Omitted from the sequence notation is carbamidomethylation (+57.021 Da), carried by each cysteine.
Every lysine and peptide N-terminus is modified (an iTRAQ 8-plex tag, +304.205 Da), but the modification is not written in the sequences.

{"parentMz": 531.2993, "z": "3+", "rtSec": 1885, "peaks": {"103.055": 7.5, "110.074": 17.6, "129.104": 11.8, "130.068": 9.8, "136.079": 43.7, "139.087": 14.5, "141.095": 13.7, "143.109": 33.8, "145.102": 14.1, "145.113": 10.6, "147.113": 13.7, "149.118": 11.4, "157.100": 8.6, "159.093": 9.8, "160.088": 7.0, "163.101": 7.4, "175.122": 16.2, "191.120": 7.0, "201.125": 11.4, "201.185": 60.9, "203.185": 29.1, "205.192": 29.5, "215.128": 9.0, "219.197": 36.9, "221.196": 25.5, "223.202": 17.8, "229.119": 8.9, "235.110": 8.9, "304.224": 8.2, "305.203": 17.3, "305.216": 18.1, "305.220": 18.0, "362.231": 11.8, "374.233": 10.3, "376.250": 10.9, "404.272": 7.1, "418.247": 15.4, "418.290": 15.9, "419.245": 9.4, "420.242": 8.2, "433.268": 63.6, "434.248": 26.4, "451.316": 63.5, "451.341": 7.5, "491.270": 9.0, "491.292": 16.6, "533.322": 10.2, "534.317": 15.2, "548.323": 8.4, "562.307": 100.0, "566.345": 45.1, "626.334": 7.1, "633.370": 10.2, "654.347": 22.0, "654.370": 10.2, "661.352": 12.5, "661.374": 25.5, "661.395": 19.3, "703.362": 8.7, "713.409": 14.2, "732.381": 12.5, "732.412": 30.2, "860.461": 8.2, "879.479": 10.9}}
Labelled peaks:
562.307  b2
433.268  b1
451.316  y1
566.345  y2
732.412  b4
661.374  b3
534.317  a2
713.409  y3
879.479  b5
633.370  a3
548.323  y2-H2O
860.461  y4
Ranking:
1. QEVAFFDK | secure, 99%
Chemical formula: C60[13C]14H114N16[15N]2O20
Calculated mass: 1590.8867 Da
Error: -6.7 ppm
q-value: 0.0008
Protein match: ATP binding cassette subfamily B member 10 (ABCB10, A0ABI7YQ43)
Position in protein: 316-323
Species: Felis catus
Measured neutral mass: 1590.876 Da
Order not shown by the fragments: none

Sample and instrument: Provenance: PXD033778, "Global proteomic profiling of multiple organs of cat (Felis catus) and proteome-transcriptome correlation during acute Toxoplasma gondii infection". organism=Felis catus. Sample conditions: time: 7 days post-infection. The proteins had been digested by trypsin. Instrument for these spectra: TripleTOF 5600.